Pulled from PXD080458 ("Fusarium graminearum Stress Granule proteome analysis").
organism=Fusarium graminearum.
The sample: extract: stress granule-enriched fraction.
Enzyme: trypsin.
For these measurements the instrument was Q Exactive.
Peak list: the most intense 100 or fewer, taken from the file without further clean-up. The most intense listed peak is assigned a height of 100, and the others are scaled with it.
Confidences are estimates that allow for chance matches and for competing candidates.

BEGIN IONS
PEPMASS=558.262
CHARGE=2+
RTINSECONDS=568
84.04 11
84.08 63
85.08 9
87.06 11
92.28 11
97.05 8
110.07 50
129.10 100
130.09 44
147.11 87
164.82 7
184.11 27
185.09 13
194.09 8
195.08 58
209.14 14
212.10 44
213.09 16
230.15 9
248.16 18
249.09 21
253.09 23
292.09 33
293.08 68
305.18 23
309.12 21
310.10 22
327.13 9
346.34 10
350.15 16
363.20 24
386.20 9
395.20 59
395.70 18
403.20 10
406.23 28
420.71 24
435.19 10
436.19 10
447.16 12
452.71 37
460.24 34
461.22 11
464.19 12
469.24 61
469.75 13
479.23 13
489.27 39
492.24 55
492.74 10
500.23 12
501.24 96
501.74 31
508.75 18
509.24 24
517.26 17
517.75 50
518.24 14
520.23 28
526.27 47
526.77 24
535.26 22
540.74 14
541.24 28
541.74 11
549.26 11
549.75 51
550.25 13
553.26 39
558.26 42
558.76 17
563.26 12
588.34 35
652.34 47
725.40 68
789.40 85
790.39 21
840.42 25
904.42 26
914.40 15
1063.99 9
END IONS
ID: NPDHVM(ox)TGTK
P(correct): 99%
Other contenders: none
PTMs: oxidation on M6
Explained intensity: 76%
Bonds covered: 9 of 9
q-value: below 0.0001
From protein: Translation initiation factor IF2/IF5 domain-containing protein (FUG_LOCUS179050, A0A2H3GNT0)
Residues: 192-201
Protein's organism: Gibberella zeae
Neutral mass: 1114.509 Da
Fragment ions: 84.08 [imm K-NH3], 85.08 [imm K-NH3 13C], 87.06 [a1], 110.07 [imm H], 129.10 [y1-H2O], 130.09 [y1-NH3], 147.11 [y1], 184.11 [a2], 185.09 [int. PD-CO], 194.09 [b2-H2O], 195.08 [b2-NH3], 212.10 [b2], 213.09 [int. PD], 230.15 [y2-H2O], 248.16 [y2], 253.09 [int. DH], 305.18 [y3], 309.12 [b3-H2O], 310.10 [b3-NH3], 327.13 [b3], 350.15 [int. PDH], 363.20 [y7-CH4SO++], 386.20 [y7-H2O++], 395.20 [y7++], 395.70 [y7++ 13C], 406.23 [y4], 420.71 [y8-CH4SO++], 436.19 [a4], 447.16 [b4-NH3], 452.71 [y8++], 464.19 [b4], 469.24 [y9-CH4SO++], 469.75 [y9-CH4SO++ 13C], 492.24 [y9-H2O++], 492.74 [y9-H2O++ 13C], 501.24 [y9++], 501.74 [y9++ 13C], 526.27 [precursor-CH4SO++], 526.77 [precursor-CH4SO++ 13C], 535.26 [y5-H2O], 549.26 [precursor-H2O++], 549.75 [precursor-NH3++], 550.25 [precursor-NH3++ 13C], 553.26 [y5], 558.26 [precursor++], 558.76 [precursor++ 13C], 563.26 [b5], 588.34 [y6-CH4SO], 652.34 [y6], 725.40 [y7-CH4SO], 789.40 [y7], 790.39 [y7 13C], 840.42 [y8-CH4SO], 904.42 [y8]